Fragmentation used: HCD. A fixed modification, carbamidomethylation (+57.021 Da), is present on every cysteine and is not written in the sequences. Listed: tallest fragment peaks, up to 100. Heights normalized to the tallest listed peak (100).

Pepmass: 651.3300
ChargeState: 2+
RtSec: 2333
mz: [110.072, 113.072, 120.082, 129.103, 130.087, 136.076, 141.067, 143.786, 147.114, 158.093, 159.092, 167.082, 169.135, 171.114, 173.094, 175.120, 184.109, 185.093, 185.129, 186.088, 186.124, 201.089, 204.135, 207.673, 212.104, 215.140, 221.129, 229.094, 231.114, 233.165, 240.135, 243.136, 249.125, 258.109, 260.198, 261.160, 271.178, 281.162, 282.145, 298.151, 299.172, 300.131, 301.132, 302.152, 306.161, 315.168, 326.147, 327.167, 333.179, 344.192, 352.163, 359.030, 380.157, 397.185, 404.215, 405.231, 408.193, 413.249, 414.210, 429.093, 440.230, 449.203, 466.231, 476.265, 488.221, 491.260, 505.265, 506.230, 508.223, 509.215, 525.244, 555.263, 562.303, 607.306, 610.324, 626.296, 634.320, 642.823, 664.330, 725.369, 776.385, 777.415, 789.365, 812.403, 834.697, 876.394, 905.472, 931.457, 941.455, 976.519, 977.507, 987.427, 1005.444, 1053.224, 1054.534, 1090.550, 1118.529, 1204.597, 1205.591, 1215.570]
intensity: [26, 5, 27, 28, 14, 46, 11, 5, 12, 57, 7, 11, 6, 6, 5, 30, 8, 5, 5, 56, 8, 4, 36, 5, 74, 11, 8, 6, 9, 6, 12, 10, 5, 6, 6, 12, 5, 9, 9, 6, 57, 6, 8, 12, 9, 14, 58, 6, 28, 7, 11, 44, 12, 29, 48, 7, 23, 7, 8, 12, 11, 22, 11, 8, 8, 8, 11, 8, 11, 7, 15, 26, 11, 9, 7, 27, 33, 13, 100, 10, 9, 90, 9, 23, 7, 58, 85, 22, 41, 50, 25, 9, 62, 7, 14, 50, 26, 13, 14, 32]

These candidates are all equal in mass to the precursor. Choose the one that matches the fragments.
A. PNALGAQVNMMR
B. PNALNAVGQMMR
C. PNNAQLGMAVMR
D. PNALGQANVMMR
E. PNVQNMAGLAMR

(C)

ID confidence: 0.99
Assigned peaks: 175.120 is y1 | 306.161 is y2 | 405.231 is y3 | 476.265 is y4 | 607.306 is y5 | 664.330 is y6 | 777.415 is y7 | 905.472 is y8 | 976.519 is y9 | 1090.550 is y10 | 1204.597 is y11 | 212.104 is b2 | 326.147 is b3 | 397.185 is b4 | 525.244 is b5 | 158.093 is y1-NH3 | 380.157 is b4-NH3 | 184.109 is a2 | 298.151 is a3 | 299.172 is QLG internal | 300.131 is NNA internal | 1205.591 is y11 M+1